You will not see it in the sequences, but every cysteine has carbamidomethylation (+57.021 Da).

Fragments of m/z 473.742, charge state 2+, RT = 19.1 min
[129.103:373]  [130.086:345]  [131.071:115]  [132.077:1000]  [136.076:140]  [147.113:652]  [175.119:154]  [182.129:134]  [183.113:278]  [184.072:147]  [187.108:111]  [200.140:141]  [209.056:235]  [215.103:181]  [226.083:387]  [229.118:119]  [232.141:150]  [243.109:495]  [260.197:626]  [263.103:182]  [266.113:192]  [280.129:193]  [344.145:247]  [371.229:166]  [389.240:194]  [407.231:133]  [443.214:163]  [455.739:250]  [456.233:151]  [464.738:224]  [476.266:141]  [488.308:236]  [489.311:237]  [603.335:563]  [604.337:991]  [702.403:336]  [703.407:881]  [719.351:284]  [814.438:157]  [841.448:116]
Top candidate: QVDQMLGR
Certainty: 85%
Alternatives: DLDDVLEK 5%
The fragments do not clearly separate these candidates.
Formula: C38H67N13O13S; Calculated mass: 945.4702 Da; Backbone bonds with an ion: 4 of 7; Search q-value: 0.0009; From protein: Centrosomal protein of 128 kDa (CEP128, Q6ZU80); Stretches of unproven order: Q1-V2, D3-Q4, M5-L6
Peak identities, taking the likeliest candidate: y1 (175.12) | a2 (200.14) | y2 (232.14) | p-H2O++ (464.74) | y4 (476.27) | y6 (719.35)
Likely interfering peptide: NQVDVEIK [z=2] - y1 (147.11) | b2 (243.11) | y2 (260.20) | y3 (389.24) | y4 (488.31) | y5 (603.34) | y6 (702.40)

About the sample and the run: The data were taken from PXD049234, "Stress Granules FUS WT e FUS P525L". The analysed material came from Homo sapiens. The sample: material: stress granule immunoprecipitate; genotype: FUS P525L; treatment: anti-GFP pull-down (GFP-G3BP1); stress: sodium arsenite 0.5 mM. The peptides result from digestion with trypsin. Acquisition details: instrument Orbitrap Exploris 480, fragmentation HCD.